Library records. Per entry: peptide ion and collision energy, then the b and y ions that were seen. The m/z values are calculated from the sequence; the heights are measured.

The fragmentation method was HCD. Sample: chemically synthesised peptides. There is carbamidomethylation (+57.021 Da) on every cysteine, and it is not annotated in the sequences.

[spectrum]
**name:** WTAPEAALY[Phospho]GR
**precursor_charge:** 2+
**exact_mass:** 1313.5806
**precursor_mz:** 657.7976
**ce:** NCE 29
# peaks
	{956.4237, 100%} <y8>
	{478.7155, 63%} <y8 2+>
	{1027.4608, 37%} <y9>
	{730.3284, 24%} <y6>
	{514.2341, 23%} <y9 2+>
	{659.2913, 20%} <y5>
	{588.2542, 15%} <y4>
	{1128.5085, 14%} <y10>
	{288.1343, 12%} <b2>
	{859.3710, 10%} <y7>
	{475.1701, 8%} <y3>
	{359.1714, 4%} <b3>
	{175.1190, 3%} <y1>
	{232.1404, 3%} <y2>

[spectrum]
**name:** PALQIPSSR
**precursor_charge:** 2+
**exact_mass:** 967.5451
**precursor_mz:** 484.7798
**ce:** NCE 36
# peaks
	{446.2358, 100%} <y4>
	{169.0972, 78%} <b2>
	{800.4625, 53%} <y7>
	{687.3784, 47%} <y6>
	{559.3198, 44%} <y5>
	{871.4996, 43%} <y8>
	{282.1812, 24%} <b3>
	{410.2398, 24%} <b4>
	{175.1190, 10%} <y1>
	{349.1830, 3%} <y3>
	{223.6215, 2%} <y4 2+>
	{262.1510, 2%} <y2>
	{523.3239, 2%} <b5>

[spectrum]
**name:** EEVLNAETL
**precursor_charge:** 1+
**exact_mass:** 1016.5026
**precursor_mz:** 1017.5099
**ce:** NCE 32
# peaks
	{358.1609, 100%} <b3>
	{259.0925, 95%} <b2>
	{656.3250, 41%} <b6>
	{471.2449, 19%} <b4>
	{233.1496, 14%} <y2>
	{585.2878, 12%} <b5>
	{132.1019, 7%} <y1>
	{785.3676, 5%} <b7>

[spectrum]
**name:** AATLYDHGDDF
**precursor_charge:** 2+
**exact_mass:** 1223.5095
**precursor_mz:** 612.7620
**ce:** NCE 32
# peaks
	{868.3108, 100%} <y7>
	{166.0863, 72%} <y1>
	{244.1292, 58%} <b3>
	{981.3948, 50%} <y8>
	{143.0815, 44%} <b2>
	{590.2205, 38%} <y5>
	{1082.4425, 32%} <y9>
	{705.2474, 31%} <y6>
	{281.1132, 20%} <y2>
	{1059.4377, 12%} <b10>

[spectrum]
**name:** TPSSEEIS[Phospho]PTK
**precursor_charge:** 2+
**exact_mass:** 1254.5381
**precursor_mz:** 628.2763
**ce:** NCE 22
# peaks
	{577.7525, 100%} <y10 2+>
	{1057.4449, 56%} <y9>
	{199.1077, 43%} <b2>
	{345.2133, 23%} <y3>
	{512.2116, 20%} <y4>
	{970.4129, 20%} <y8>
	{529.2261, 18%} <y9 2+>
	{754.3383, 16%} <y6>
	{744.3410, 15%} <b7>
	{883.3809, 14%} <y7>
	{502.2144, 13%} <b5>
	{625.2957, 13%} <y5>
	{147.1128, 12%} <y1>
	{631.2570, 12%} <b6>
	{286.1397, 10%} <b3>
	{373.1718, 6%} <b4>

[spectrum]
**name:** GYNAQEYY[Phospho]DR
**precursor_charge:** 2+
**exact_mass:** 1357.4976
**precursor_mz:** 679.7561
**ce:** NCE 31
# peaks
	{696.2389, 100%} <y4>
	{1024.3772, 78%} <y7>
	{335.1350, 53%} <b3>
	{825.2815, 50%} <y5>
	{221.0921, 46%} <b2>
	{533.1755, 37%} <y3>
	{1138.4200, 31%} <y8>
	{175.1190, 30%} <y1>
	{406.1721, 29%} <b4>
	{953.3400, 16%} <y6>
	{290.1459, 11%} <y2>
	{477.1737, 2%} <y6 2+>
	{512.6922, 2%} <y7 2+>
	{569.7137, 2%} <y8 2+>
	{663.2733, 1%} <b6>

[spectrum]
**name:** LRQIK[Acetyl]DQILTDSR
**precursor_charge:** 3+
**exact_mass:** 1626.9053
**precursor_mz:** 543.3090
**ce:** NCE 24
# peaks
	{591.3097, 100%} <y5>
	{478.2256, 46%} <y4>
	{462.7667, 44%} <b7 2+>
	{924.5261, 39%} <b7>
	{519.3087, 29%} <b8 2+>
	{704.3937, 23%} <y6>
	{262.1510, 19%} <y2>
	{681.4406, 17%} <b5>
	{1037.6102, 15%} <b8>
	{398.7374, 14%} <b6 2+>
	{511.3351, 13%} <b4>
	{796.4676, 12%} <b6>
	{341.2239, 9%} <b5 2+>
	{377.1779, 9%} <y3>
	{947.4792, 9%} <y8>
	{296.1585, 8%} <y5 2+>
	{575.8508, 5%} <b9 2+>
	{832.4523, 4%} <y7>
	{398.2510, 3%} <b3>
	{559.2960, 3%} <y9 2+>
	{270.1924, 2%} <b2>
	{352.7005, 2%} <y6 2+>
	{626.3746, 2%} <b10 2+>
	{416.7298, 1%} <y7 2+>
	{757.9179, 1%} <y12 2+>

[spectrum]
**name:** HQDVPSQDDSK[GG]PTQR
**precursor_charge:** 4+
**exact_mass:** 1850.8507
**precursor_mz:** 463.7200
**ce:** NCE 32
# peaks
	{501.2780, 100%} <y4>
	{480.2201, 65%} <b4>
	{381.1517, 37%} <b3>
	{251.1426, 13%} <y4 2+>
	{266.1248, 12%} <b2>
	{404.2252, 9%} <y3>
	{175.1190, 8%} <y1>
	{686.8262, 7%} <y11 2+>
	{830.4479, 6%} <y6>
	{303.1775, 5%} <y2>
	{1060.5018, 5%} <y8>
	{743.4158, 4%} <y5>
	{945.4749, 4%} <y7>
	{372.2116, 3%} <y5 2+>
	{664.3049, 3%} <b6>
	{289.1401, 2%} <b5 2+>
	{415.7276, 2%} <y6 2+>
	{530.7545, 2%} <y8 2+>
	{577.2729, 2%} <b5>
	{638.2998, 2%} <y10 2+>
	{1275.5924, 1%} <y10>

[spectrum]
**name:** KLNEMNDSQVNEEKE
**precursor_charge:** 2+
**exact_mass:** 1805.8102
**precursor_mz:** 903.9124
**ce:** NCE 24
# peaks
	{276.1554, 100%} <y2>
	{845.3822, 84%} <b7>
	{648.2835, 71%} <y5>
	{962.4425, 66%} <y8>
	{1159.5413, 59%} <b10>
	{405.1980, 53%} <y3>
	{747.3519, 34%} <y6>
	{1060.4728, 34%} <b9>
	{839.8649, 31%} <y14 2+>
	{616.3123, 29%} <b5>
	{830.3858, 28%} <b14 2+>
	{701.8170, 24%} <b12 2+>
	{1273.5841, 24%} <b11>
	{1191.5125, 22%} <y10>
	{1402.6267, 22%} <b12>
	{242.1863, 20%} <b2>
	{485.2718, 20%} <b4>
	{1322.5529, 19%} <y11>
	{1531.6693, 19%} <b13>
	{534.2406, 18%} <y4>
	{932.4142, 18%} <b8>
	{1077.4695, 16%} <y9>
	{356.2292, 14%} <b3>
	{730.3552, 13%} <b6>
	{875.4105, 13%} <y7>
	{766.3383, 10%} <b13 2+>
	{783.3228, 7%} <y13 2+>

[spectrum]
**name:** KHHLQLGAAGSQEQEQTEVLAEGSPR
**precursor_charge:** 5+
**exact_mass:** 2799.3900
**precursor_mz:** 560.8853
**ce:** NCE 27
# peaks
	{616.3049, 100%} <y6>
	{416.2252, 83%} <y4>
	{545.2678, 80%} <y5>
	{614.8309, 34%} <b12 2+>
	{729.3890, 33%} <y7>
	{986.9772, 33%} <b18 2+>
	{679.3522, 28%} <b13 2+>
	{550.8016, 26%} <b11 2+>
	{507.2856, 23%} <b10 2+>
	{743.3815, 16%} <b14 2+>
	{807.9028, 15%} <b15 2+>
	{1036.5115, 15%} <b19 2+>
	{478.7749, 14%} <b9 2+>
	{871.9321, 13%} <b16 2+>
	{272.1717, 11%} <y2>
	{658.3281, 11%} <y12 2+>
	{443.2563, 10%} <b8 2+>
	{828.4574, 10%} <y8>
	{308.6561, 9%} <y6 2+>
	{359.2037, 9%} <y3>
	{538.9376, 8%} <b15 3+>
	{453.2372, 7%} <b13 3+>
	{922.4559, 7%} <b17 2+>
	{365.1981, 6%} <y7 2+>
	{691.3434, 6%} <b19 3+>
	{581.6238, 5%} <b16 3+>
	{1058.5476, 5%} <y10>
	{266.1612, 4%} <b2>
	{957.5000, 4%} <y9>
	{175.1190, 3%} <y1>
	{367.5368, 3%} <b11 3+>
	{379.2270, 3%} <b6 2+>
	{644.3627, 3%} <b5>
	{273.1375, 2%} <y5 2+>
	{403.2201, 2%} <b3>
	{407.7378, 2%} <b7 2+>
	{495.9234, 2%} <b14 3+>
	{516.3041, 2%} <b4>
	{593.8068, 2%} <y11 2+>
	{722.3574, 2%} <y13 2+>
	{757.4468, 2%} <b6>
	{885.5054, 2%} <b8>
	{956.5425, 1%} <b9>
	{1013.5639, 1%} <b10>
	{1100.5959, 1%} <b11>

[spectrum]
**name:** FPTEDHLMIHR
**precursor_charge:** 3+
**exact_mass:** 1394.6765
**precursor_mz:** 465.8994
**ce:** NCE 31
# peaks
	{175.1190, 100%} <y1>
	{576.2849, 73%} <y9 2+>
	{425.2619, 70%} <y3>
	{556.3024, 61%} <y4>
	{624.8113, 54%} <y10 2+>
	{669.3865, 30%} <y5>
	{403.7263, 26%} <y6 2+>
	{312.1779, 24%} <y2>
	{525.7611, 21%} <y8 2+>
	{461.2398, 17%} <y7 2+>
	{921.4724, 14%} <y7>
	{727.3046, 11%} <b6>
	{806.4454, 11%} <y6>
	{245.1284, 10%} <b2>
	{213.1346, 7%} <y3 2+>
	{1050.5149, 6%} <y8>
	{335.1969, 5%} <y5 2+>
	{364.1559, 5%} <b6 2+>

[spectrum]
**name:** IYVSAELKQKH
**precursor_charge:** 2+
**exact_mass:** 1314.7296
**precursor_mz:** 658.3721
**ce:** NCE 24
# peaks
	{156.0768, 100%} <y1>
	{277.1547, 58%} <b2>
	{520.2984, 48%} <y9 2+>
	{1160.6674, 37%} <b10>
	{601.8300, 30%} <y10 2+>
	{940.5211, 27%} <y8>
	{1039.5895, 21%} <y9>
	{470.7642, 12%} <y8 2+>
	{376.2231, 11%} <b3>
	{653.4093, 11%} <y5>
	{540.3253, 10%} <y4>
	{782.4519, 10%} <y6>
	{853.4890, 9%} <y7>
	{1032.5724, 9%} <b9>
	{663.3348, 8%} <b6>
	{412.2303, 7%} <y3>
	{284.1717, 6%} <y2>
	{776.4189, 5%} <b7>
	{904.5139, 5%} <b8>
	{463.2551, 4%} <b4>
	{580.8373, 4%} <b10 2+>
	{534.2922, 2%} <b5>
	{1202.6528, 2%} <y10>
	{427.2481, 1%} <y7 2+>

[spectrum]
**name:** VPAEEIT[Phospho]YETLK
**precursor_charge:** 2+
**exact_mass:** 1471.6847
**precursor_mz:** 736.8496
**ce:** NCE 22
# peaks
	{687.3154, 100%} <y11 2+>
	{1276.5708, 14%} <y10>
	{653.3505, 13%} <y5>
	{197.1284, 11%} <b2>
	{361.2445, 9%} <y3>
	{947.4485, 9%} <y7>
	{639.3348, 8%} <b6>
	{1205.5337, 8%} <y9>
	{147.1128, 7%} <y1>
	{526.2507, 7%} <b5>
	{1112.4547, 7%} <b9>
	{397.2082, 6%} <b4>
	{268.1656, 5%} <b3>
	{490.2871, 5%} <y4>
	{834.3645, 4%} <y6>
	{1076.4911, 4%} <y8>

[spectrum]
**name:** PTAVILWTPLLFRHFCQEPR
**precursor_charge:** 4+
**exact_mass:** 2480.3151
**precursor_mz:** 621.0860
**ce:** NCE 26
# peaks
	{800.4143, 100%} <y12 2+>
	{533.9453, 40%} <y12 3+>
	{850.9381, 19%} <y13 2+>
	{595.3813, 18%} <b6>
	{943.9778, 16%} <y14 2+>
	{695.3459, 13%} <y10 2+>
	{482.2973, 12%} <b5>
	{567.6278, 10%} <y13 3+>
	{272.1717, 9%} <y2>
	{369.2133, 8%} <b4>
	{638.8038, 8%} <y9 2+>
	{751.8879, 8%} <y11 2+>
	{1000.5198, 7%} <y15 2+>
	{781.4607, 6%} <b7>
	{199.1077, 5%} <b2>
	{270.1448, 3%} <b3>
	{377.1822, 3%} <y8 3+>
	{882.5084, 3%} <b8>
	{629.6543, 2%} <y14 3+>
	{738.0665, 2%} <y17 3+>
	{1057.0619, 2%} <y16 2+>
	{529.2729, 1%} <y4>
	{565.2697, 1%} <y8 2+>
	{667.3489, 1%} <y15 3+>
	{689.3035, 1%} <y5>